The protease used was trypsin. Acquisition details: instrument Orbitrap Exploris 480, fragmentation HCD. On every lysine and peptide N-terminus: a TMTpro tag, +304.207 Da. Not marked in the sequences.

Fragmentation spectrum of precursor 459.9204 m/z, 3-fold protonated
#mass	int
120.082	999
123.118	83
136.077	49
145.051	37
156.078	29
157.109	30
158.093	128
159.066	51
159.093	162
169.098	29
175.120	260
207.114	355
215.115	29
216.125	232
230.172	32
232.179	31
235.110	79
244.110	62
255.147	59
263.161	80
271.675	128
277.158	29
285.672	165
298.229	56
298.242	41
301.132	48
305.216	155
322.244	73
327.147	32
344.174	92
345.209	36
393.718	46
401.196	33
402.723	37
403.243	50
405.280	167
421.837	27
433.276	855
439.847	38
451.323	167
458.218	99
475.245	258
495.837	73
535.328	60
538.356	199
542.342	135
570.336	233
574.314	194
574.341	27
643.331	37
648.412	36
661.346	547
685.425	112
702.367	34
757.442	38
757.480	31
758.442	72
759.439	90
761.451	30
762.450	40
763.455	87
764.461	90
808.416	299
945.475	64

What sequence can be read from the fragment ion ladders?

The precursor sits at m/z 459.9204 with charge 3+, so the neutral mass is 1376.739 Da.

y series read C-terminus first; origin at water plus a proton (19.018):
y1 175.120: +156.102 = R
y 475.245: +300.125 = perhaps H + Y, or N + W (order unknown)
y 574.314: +99.069 = V
y 661.346: +87.032 = S
y 808.416: +147.070 = F
y 945.475: +137.059 = H
How far from the last y ion to MH+? 432.27 = Q with the terminal +304.21

Starting from a proton (1.007), the b series reads from the N-terminus:
b1 433.276: +432.269 = Q with the terminal +304.21
b2 570.336: +137.060 = H

Partial sequence: QHFSV[300.125]R.

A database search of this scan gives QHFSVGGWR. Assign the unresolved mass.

GGW accounts for the 300.125 gap (calc. 300.122).
The peptide's calculated mass is 1376.727 Da.

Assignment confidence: 0.99
Matched peaks: 120.082 is Imm-F, 433.276 is b1, 661.346 is y6, 207.114 is internal FS-CO, 808.416 is y7, 175.120 is y1, 475.245 is y4, 570.336 is b2, 574.314 is y5, 405.280 is a1, 285.672 is b2²⁺, 159.093 is Imm-W, 305.216 is tag ion, 542.342 is a2, 158.093 is y1-NH3, 458.218 is y4-NH3, 344.174 is y2-NH3, 235.110 is internal FS, 945.475 is y8, 244.110 is internal GW, 301.132 is internal GGW, 393.718 is b4-H2O²⁺, 402.723 is b4²⁺, 643.331 is y6-H2O, 401.196 is y3-NH3, 157.109 is y1-H2O, 277.158 is b2-NH3²⁺